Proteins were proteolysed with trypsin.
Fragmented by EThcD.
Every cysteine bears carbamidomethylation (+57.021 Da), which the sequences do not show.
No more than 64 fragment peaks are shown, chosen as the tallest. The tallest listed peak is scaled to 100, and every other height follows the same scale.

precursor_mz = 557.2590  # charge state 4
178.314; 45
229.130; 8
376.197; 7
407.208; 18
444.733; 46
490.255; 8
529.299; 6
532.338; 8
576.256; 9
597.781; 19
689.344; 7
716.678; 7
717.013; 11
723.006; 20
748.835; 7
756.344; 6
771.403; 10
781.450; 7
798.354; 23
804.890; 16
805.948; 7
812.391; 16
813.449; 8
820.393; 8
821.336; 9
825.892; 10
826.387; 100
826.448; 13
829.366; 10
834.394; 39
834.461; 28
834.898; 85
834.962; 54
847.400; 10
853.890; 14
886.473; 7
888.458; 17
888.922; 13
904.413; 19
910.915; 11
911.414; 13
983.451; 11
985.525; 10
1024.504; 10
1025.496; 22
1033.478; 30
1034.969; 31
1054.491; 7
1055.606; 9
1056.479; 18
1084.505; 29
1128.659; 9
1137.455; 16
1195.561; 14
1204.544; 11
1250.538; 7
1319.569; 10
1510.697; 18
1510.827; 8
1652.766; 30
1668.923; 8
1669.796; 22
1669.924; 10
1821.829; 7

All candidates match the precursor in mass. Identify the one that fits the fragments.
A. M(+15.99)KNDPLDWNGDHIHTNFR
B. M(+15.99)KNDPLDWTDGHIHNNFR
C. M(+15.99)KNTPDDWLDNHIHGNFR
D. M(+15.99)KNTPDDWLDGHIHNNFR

A
Matched ions (b, y, c and z): 12 for A, 9 for B, 4 for C and 5 for D.

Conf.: 99%
Fragment matches:
m/z 407.208: c3
m/z 597.781: z10++
m/z 756.344: y12++
m/z 771.403: z6
m/z 847.400: c7
m/z 853.890: c14++
m/z 904.413: c15++
m/z 910.915: z15++
m/z 911.414: z15++ 13C
m/z 1024.504: z8+H
m/z 1033.478: c8
m/z 1034.969: c17++
m/z 1195.561: z10+H
m/z 1204.544: c10
m/z 1319.569: c11
m/z 1821.829: z15+H